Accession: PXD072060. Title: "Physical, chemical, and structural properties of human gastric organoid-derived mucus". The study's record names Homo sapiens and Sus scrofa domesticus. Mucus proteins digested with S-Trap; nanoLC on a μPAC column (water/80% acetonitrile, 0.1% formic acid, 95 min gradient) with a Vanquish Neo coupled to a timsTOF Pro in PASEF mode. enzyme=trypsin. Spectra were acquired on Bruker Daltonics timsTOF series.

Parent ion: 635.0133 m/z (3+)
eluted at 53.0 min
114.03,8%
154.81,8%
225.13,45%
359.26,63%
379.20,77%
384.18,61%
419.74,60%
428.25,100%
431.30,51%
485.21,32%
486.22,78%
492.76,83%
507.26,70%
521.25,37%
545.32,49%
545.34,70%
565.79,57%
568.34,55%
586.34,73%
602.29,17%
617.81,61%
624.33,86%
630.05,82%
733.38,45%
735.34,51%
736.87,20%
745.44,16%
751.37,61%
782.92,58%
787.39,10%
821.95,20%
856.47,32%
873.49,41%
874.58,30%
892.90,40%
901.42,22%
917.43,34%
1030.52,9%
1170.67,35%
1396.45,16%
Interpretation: MNKEVMPSIQSLDALVK (confidence 0.90)
Share of listed intensity explained: 23% | Backbone bonds with an ion: 7 of 16 | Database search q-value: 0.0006 | Source protein: Gastrokine-1 (GKN1, Q9NS71) | Position in protein: 86-102 | Species: Homo sapiens | Residues whose order the peaks leave open: M1-V5, P7-S8, S11-L12, D13-A14, L15-K17
Labelled peaks: 359.26 y3, 428.25 y8-H2O 2+, 485.21 b4-H2O, 545.32 y5, 602.29 b5, 745.44 y7, 856.47 y8-NH3, 873.49 y8, 917.43 b8, 1030.52 b9, 1170.67 y11